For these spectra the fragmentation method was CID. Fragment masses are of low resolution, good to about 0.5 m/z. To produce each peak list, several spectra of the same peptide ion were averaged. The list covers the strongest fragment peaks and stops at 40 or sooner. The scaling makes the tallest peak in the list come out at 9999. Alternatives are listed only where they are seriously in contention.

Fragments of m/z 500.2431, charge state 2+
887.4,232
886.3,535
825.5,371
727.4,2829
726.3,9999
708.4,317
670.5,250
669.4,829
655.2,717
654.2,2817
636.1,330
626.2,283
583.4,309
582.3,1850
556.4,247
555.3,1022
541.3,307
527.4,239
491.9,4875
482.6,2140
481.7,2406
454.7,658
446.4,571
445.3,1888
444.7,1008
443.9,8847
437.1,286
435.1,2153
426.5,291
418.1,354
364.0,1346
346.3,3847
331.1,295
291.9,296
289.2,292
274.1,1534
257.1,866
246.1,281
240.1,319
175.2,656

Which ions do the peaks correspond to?
175.2: y1; 246.1: a2; 257.1: b2-NH3; 274.1: b2; 289.2: y2; 291.9: y5++; 331.1: b3; 346.3: y3; 364.0: y7++; 418.1: b4; 443.9: y8++; 445.3: y4; 446.4: y4 isotope; 555.3: b5; 556.4: b5 isotope; 582.3: y5; 583.4: y5 isotope; 654.2: b6; 655.2: b6 isotope; 669.4: y6; 670.5: y6 isotope; 708.4: y7-H2O; 726.3: y7; 727.4: y7 isotope; 825.5: b8; 886.3: y8; 887.4: y8 isotope

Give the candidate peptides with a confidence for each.
IC[+57.0215]GSHVGNR [99%]

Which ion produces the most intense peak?
The signal at m/z 726.3 is annotated y7: the last 7 residues (GSHVGNR), charge 1+.

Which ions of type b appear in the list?
b2, b3, b4, b5, b6 and b8.

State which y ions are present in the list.
y1, y2, y3, y4, y5, y6, y7 and y8.